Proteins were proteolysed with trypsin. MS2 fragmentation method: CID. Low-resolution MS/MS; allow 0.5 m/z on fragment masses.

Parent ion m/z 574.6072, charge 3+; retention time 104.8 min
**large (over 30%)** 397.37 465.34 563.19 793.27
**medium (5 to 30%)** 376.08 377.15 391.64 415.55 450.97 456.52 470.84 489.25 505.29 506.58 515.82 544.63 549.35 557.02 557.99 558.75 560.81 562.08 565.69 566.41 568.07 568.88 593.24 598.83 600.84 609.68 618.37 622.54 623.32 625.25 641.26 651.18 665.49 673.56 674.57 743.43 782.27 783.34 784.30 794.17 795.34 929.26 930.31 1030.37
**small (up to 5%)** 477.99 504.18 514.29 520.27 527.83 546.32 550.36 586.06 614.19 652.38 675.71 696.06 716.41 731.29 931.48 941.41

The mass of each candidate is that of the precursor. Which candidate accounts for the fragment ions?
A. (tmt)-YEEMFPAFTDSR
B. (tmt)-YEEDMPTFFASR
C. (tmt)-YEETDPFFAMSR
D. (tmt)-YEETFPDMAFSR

A. Matched b and y fragment ions: 12 for A, 3 for B, 3 for C and 3 for D.

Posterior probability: 99%
Assigned peaks:
- 465.34: b5^2+
- 397.37: y7^2+
- 793.27: y7
- 794.17: y7 isotope
- 600.84: y10^2+
- 665.49: y11^2+
- 568.88: precursor-18^3+
- 470.84: y8^2+
- 929.26: b5
- 782.27: b4
- 549.35: b7^2+
- 625.25: y5
- 651.18: b3
- 477.99: y4
- 504.18: b2-18